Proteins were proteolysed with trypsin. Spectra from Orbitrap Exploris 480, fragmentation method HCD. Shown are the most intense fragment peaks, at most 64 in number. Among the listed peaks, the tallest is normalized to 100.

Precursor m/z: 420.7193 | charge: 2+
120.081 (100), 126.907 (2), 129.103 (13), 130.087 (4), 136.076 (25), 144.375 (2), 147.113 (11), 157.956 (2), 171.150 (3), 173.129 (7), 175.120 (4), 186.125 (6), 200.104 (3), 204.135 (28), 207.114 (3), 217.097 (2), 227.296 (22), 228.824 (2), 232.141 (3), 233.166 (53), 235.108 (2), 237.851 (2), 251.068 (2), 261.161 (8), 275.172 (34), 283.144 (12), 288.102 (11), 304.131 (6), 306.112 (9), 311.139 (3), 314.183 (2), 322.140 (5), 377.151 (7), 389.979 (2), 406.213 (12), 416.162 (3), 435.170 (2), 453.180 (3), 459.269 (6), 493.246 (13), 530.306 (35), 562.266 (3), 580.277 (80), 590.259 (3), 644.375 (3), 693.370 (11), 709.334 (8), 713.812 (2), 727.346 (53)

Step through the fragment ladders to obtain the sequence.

The precursor is at m/z 420.7193, its charge is 2+, and its neutral mass is 839.424 Da.

Here is the y series, read from the C-terminus and starting from water plus a proton (19.018):
y1 147.113: +128.095 = K
y2 204.135: +57.022 = G
y3 275.172: +71.037 = A
y4 406.213: +131.041 = M
y5 493.246: +87.033 = S
y6 580.277: +87.031 = S
y7 727.346: +147.069 = F
From the last y ion to the whole peptide (MH+): 113.09 = L/I

Matched peptide: IFSSMAGK. Calculated mass: 839.421 Da. The masses do not tell L from I, so that choice is not read from the ladders.

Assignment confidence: 0.99
Fragment matches:
120.081  F immonium
580.277  y6
727.346  y7
233.166  a2
275.172  y3
204.135  y2
129.103  y1-H2O
493.246  y5
406.213  y4
147.113  y1
288.102  int(SSM-H2O)
306.112  int(SSM)
709.334  y7-H2O
261.161  b2
377.151  int(SSMA)
186.125  y2-H2O
304.131  int(FSS-H2O)
322.140  int(FSS)
130.087  y1-NH3
207.114  int(FS-CO)
453.180  int(FSSM)
562.266  y6-H2O
235.108  int(FS)
217.097  int(FS-H2O)